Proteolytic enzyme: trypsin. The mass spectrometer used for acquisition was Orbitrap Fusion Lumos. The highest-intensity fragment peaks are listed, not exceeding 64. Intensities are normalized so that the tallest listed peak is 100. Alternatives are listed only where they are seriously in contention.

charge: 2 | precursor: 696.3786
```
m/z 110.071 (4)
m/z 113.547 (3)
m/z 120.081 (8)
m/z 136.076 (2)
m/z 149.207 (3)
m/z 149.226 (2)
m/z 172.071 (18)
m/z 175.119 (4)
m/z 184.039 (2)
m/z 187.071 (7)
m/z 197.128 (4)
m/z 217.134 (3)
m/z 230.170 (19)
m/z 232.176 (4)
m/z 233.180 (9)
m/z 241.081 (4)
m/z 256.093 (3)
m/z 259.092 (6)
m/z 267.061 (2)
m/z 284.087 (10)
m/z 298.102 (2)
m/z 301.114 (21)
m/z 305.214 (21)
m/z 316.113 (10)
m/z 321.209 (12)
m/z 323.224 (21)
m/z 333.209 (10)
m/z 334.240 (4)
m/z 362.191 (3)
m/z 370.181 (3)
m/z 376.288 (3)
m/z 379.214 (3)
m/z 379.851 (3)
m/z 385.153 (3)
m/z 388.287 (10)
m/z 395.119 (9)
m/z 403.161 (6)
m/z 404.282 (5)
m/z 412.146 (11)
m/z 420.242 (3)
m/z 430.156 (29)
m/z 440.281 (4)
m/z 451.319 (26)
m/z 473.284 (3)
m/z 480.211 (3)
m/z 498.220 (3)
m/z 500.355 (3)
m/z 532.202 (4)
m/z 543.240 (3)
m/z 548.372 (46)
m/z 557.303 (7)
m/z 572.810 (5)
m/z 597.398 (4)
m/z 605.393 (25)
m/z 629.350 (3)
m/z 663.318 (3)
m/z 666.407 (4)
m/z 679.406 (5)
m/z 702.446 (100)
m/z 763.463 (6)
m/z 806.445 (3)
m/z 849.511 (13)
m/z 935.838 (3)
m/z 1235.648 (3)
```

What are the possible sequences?
NGEEIFPGPK(+304.21), probability 0.99

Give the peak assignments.
mz,ion
451.319,y1
548.372,y2
605.393,y3
702.446,y4
849.511,y5
172.071,b2
301.114,b3
430.156,b4
543.240,b5
473.284,y6-NH3++
284.087,b3-NH3
412.146,b4-H2O
187.071,GE internal
241.081,EE-H2O internal
259.092,EE internal
298.102,GEE-H2O internal
316.113,GEE internal
120.081,F immonium
305.214,tag ion

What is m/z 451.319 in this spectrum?
Identity of m/z 451.319: y1 - the last residue (K), charge 1+.

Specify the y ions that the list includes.
y1, y2, y3, y4 and y5.